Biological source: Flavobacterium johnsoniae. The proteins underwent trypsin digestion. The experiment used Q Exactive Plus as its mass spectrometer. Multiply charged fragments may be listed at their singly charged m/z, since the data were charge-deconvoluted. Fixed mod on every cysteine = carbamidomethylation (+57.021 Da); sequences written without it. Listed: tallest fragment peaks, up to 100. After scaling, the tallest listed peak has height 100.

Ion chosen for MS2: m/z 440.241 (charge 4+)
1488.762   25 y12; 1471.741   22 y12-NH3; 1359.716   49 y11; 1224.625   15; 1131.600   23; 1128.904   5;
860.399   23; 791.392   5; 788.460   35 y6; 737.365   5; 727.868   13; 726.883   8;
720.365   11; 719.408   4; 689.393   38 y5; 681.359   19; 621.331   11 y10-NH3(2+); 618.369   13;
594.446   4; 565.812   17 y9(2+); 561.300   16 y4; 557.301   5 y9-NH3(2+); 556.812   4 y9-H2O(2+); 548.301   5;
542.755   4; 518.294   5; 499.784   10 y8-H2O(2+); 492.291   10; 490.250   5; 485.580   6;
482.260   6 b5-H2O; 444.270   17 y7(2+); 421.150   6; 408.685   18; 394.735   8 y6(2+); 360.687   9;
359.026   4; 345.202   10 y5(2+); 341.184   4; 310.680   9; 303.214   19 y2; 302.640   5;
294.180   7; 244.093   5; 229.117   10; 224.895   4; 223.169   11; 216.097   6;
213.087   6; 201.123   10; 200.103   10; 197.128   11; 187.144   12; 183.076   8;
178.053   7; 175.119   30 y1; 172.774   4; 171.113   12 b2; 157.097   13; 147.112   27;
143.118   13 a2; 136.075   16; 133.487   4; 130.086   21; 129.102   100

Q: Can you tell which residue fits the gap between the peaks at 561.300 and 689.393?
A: The match is lysine (K): gap 128.093, residue mass 128.095.

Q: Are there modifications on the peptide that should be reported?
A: No, none.

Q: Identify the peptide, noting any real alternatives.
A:
* IGVETQNEVVKEEKR: almost certain, 99%

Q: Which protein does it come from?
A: Peptidase M16 (BKM63_08695, A0A1J7BW99), residues 137 to 151 (other genes whose proteins hold it: 1).

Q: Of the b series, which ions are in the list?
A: b2.